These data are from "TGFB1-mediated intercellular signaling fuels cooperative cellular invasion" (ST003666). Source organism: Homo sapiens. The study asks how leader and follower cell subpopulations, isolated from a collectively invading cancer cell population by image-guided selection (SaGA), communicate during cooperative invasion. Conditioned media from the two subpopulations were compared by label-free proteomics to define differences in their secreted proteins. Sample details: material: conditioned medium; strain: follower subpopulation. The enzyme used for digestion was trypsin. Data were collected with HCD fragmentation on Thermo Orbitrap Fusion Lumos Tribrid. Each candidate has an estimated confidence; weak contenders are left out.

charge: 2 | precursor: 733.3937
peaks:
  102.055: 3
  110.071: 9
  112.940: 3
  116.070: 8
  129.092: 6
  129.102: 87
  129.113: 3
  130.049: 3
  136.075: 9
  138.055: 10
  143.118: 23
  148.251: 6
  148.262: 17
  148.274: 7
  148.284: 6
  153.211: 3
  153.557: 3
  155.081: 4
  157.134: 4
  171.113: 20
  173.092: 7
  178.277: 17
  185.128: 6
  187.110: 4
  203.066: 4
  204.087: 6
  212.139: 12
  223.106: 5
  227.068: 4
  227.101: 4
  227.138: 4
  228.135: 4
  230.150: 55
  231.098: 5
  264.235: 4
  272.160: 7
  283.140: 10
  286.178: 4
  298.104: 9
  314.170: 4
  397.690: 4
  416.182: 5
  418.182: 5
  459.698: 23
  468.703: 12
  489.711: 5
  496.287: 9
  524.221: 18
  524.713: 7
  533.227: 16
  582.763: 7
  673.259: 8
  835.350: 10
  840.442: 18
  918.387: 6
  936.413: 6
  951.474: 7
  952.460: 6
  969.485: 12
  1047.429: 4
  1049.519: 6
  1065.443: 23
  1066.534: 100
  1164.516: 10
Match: AVTKPELRPC[Carbamidomethyl]PTP, 99%
Mods: carbamidomethylation on C10 | Chemical formula: C64H108N18O19S | Calculated mass: 1464.7759 Da | Error: -2.1 ppm | Share of listed intensity explained: 30% | Bonds covered: 7 of 12 | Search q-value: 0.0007 | Measured neutral mass: 1464.773 Da | Peptide ends: one end was not made by the enzyme
Ion assignments: y(9) 1066.534 | a(2) 143.118 | b(2) 171.113 | y(7) 840.442 | y(8) 969.485 | int PELR 496.287 | y(1) 116.070 | b(3) 272.160 | y(8)-H2O 951.474 | y(8)-NH3 952.460 | y(3) 314.170 | Imm-R 129.113 | Imm-E 102.055